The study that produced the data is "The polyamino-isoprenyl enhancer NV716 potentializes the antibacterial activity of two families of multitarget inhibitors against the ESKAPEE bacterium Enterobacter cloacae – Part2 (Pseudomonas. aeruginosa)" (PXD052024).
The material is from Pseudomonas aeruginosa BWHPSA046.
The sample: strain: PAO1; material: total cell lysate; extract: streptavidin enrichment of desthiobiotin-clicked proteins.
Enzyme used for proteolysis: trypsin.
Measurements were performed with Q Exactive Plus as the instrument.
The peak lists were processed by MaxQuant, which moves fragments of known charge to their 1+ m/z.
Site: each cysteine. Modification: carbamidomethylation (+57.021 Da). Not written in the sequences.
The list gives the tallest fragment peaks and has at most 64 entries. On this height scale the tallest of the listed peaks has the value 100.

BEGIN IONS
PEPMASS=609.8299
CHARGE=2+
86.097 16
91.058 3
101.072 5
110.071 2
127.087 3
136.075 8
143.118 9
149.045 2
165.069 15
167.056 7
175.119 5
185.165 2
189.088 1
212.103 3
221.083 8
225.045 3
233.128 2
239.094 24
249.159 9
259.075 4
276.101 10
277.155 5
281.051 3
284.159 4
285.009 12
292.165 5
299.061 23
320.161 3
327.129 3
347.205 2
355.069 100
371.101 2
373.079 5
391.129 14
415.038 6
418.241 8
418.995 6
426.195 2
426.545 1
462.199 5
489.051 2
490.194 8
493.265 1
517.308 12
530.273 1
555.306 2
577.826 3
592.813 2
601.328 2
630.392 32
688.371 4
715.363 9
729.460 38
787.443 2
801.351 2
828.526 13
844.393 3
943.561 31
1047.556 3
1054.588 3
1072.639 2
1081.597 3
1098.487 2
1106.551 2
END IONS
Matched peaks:
| m/z | ion |
|---|---|
| 175.119 | y(1) +R |
| 347.205 | y(3) +AT |
| 418.241 | y(4) +A |
| 517.308 | y(5) +V |
| 630.392 | y(6) +I |
| 729.460 | y(7) +V |
| 828.526 | y(8) +V |
| 943.561 | y(9) +D |
| 276.101 | b(2) +M(+15.99)Q |
| 391.129 | b(3) +D |
| 490.194 | b(4) +V |
| 1054.588 | y(10)-NH3 |
| 212.103 | b(2)-CH4SO |
| 259.075 | b(2)-NH3 |
| 327.129 | b(3)-CH4SO |
| 426.195 | b(4)-CH4SO |
| 462.199 | a(4) |
| 577.826 | p-CH4SO 2+ |
| 86.097 | immonium L/I |
| 101.072 | immonium Q |
Leading candidate: M(+15.99)QDVVIVAATR
Match probability: 99%
Also possible: none close
Formula: C51H91N15O17S
Theoretical neutral mass: 1217.6438 Da
Precursor mass error: +1.2 ppm
Explained intensity: 40%
Bonds covered: 8 of 10
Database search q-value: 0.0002
Source protein: Acetyl-CoA acetyltransferase (atoB, Q9I2A8)
Taxon: Pseudomonas aeruginosa
Order taken from the database: M1-Q2, A9-T10